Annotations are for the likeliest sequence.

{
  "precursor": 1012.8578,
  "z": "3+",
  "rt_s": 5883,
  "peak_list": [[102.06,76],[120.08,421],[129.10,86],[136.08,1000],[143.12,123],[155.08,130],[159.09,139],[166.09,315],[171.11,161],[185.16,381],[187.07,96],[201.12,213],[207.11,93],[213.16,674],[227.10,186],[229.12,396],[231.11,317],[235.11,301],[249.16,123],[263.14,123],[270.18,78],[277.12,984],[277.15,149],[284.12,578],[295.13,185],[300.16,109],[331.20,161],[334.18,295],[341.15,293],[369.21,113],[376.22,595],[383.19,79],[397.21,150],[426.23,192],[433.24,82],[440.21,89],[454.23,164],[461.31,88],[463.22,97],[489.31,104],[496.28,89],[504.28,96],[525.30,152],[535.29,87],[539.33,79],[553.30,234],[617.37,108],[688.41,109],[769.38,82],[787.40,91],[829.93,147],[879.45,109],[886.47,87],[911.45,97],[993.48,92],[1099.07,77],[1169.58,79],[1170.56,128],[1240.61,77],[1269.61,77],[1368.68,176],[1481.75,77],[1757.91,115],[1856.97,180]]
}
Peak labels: 102.06: Imm-E | 120.08: Imm-F | 136.08: Imm-Y | 143.12: internal LG-28 | 155.08: internal GP | 166.09: y1 | 171.11: internal LG | 185.16: a2 | 187.07: internal EG | 201.12: internal TV | 207.11: internal YA-28 | 213.16: b2 | 227.10: internal PE | 229.12: internal VE | 235.11: internal YA | 249.16: internal LY-28 | 263.14: internal VY | 270.18: internal GLV | 277.12: y2-18 | 277.15: internal LY | 284.12: internal GPE | 295.13: y2 | 300.16: internal EGL | 334.18: internal YLG | 341.15: internal GPEG | 376.22: b3 | 383.19: internal VGPE | 397.21: internal PEGL | 433.24: internal GLVY | 461.31: a4 | 463.22: internal YAVE | 489.31: b4 | 496.28: internal PEGLV | 617.37: b6 | 688.41: b7 | 829.93: b17^2 | 879.45: b18^2 | 1099.07: b23^2 | 1757.91: b18 | 1856.97: b19
Proposed peptide: VLYLGAASGTTVSHVSDVVGPEGLVYAVEF
Match probability: 0.90
Chemical formula: C139H214N32O44 | Calculated monoisotopic mass: 3035.5492 Da | Matched intensity: 76% | Organism: Drosophila melanogaster | Observed mass: 3035.552 Da | Termini: one end was not made by the enzyme | Residues whose order the peaks leave open: V1-L2, G5-A6, S8-D17, G20-G23, L24-V28

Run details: Species sampled: Drosophila melanogaster. The digestion used trypsin. For these measurements the instrument was Q Exactive and fragmentation was done by HCD.